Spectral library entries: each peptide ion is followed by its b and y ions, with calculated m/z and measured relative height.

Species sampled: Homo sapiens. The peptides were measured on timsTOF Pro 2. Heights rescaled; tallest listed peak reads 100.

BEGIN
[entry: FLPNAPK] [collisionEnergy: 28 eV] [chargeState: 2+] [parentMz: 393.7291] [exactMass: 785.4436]
peak_mz, Int., Annotation
244.166, 29.5, y2
315.203, 27.3, y3
358.213, 19.5, b3
429.246, 23.1, y4
472.255, 17.0, b4
526.298, 100.0, y5
639.382, 28.9, y6
END

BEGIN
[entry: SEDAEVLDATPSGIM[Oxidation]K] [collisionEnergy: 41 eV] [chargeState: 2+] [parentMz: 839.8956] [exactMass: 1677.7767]
peak_mz, Int., Annotation
332.109, 100.0, b3
532.189, 50.5, b5
631.257, 76.2, b6
648.339, 58.4, y6
744.341, 60.4, b7
749.386, 45.6, y7
820.423, 66.4, y8
859.368, 72.3, b8
930.405, 59.4, b9
935.450, 23.8, y9
1048.534, 52.5, y10
END

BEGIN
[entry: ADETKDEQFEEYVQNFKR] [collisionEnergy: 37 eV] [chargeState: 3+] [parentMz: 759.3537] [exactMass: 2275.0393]
peak_mz, Int., Annotation
282.666, 60.5, y4++
316.114, 32.0, b3
346.696, 61.9, y5++
417.162, 41.5, b4
450.282, 89.1, y3
459.196, 66.0, b8++
477.761, 57.8, y7++
532.730, 66.7, b9++
542.283, 68.7, y8++
564.325, 38.8, y4
597.251, 61.2, b10++
606.804, 46.9, y9++
660.284, 50.3, b6
661.773, 52.4, b11++
680.338, 8.2, y10++
692.384, 23.1, y5
743.304, 91.2, b12++
789.326, 33.3, b7
791.452, 68.7, y6
808.889, 48.3, y12++
866.402, 59.2, y13++
917.385, 79.6, b8
930.450, 49.7, y14++
954.516, 34.0, y7
980.974, 51.7, y15++
1045.495, 100.0, y16++
1064.453, 36.1, b9
1083.558, 36.7, y8
1103.008, 53.1, y17++
1193.496, 37.4, b10
1212.601, 29.2, y9
1322.538, 46.3, b11
1359.669, 21.8, y10
1485.602, 28.6, b12
END

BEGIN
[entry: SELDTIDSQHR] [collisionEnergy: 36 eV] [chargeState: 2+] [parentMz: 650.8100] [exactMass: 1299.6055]
peak_mz, Int., Annotation
217.082, 97.3, b2
312.178, 56.3, y2
440.236, 45.5, y3
445.193, 81.8, b4
527.268, 100.0, y4
546.241, 54.5, b5
642.295, 63.6, y5
659.325, 71.8, b6
755.379, 58.2, y6
856.427, 57.3, y7
971.454, 52.7, y8
989.442, 20.0, b9
1084.538, 78.2, y9
1126.501, 56.3, b10
END

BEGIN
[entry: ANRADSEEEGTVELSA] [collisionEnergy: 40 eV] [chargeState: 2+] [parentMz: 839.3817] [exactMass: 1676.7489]
peak_mz, Int., Annotation
528.253, 100.0, b5
744.327, 84.8, b7
934.436, 28.6, y9
1002.412, 65.2, b9
1059.434, 43.8, b10
1160.481, 34.8, b11
1259.550, 27.7, b12
1388.592, 43.8, b13
END

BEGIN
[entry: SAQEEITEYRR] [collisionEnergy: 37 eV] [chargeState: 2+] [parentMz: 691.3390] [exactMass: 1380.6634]
peak_mz, Int., Annotation
287.135, 71.6, b3
416.178, 31.2, b4
494.283, 54.2, y3
545.220, 100.0, b5
623.326, 57.8, y4
658.304, 47.7, b6
724.374, 62.4, y5
759.352, 60.5, b7
837.458, 55.0, y6
966.500, 29.3, y7
1207.559, 58.7, b10
END

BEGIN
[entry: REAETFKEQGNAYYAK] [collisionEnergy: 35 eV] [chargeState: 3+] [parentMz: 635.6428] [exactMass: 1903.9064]
peak_mz, Int., Annotation
381.213, 55.4, y3
486.231, 83.4, b4
496.246, 100.0, b8++
544.277, 51.1, y4
586.291, 49.6, y10++
587.278, 65.5, b5
615.314, 49.6, y5
681.326, 46.0, b12++
710.349, 77.0, y12++
729.357, 33.8, y6
734.347, 45.3, b6
762.857, 61.1, b13++
786.378, 54.7, y7
862.442, 38.1, b7
914.437, 71.9, y8
991.484, 30.9, b8
1043.479, 23.7, y9
1171.574, 38.8, y10
1318.643, 56.8, y11
END

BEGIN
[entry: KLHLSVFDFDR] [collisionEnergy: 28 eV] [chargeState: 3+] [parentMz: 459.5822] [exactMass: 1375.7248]
peak_mz, Int., Annotation
339.719, 100.0, b6++
437.214, 27.1, y3
552.241, 80.0, y4
579.361, 85.7, b5
678.430, 95.7, b6
699.310, 91.4, y5
798.378, 95.7, y6
885.410, 55.7, y7
END

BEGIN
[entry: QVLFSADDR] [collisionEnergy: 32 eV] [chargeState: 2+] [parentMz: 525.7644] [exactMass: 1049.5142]
peak_mz, Int., Annotation
228.134, 39.2, b2
290.146, 54.8, y2
341.218, 40.2, b3
405.173, 38.2, y3
476.210, 34.2, y4
563.242, 60.8, y5
710.310, 100.0, y6
823.394, 42.7, y7
922.463, 22.1, y8
END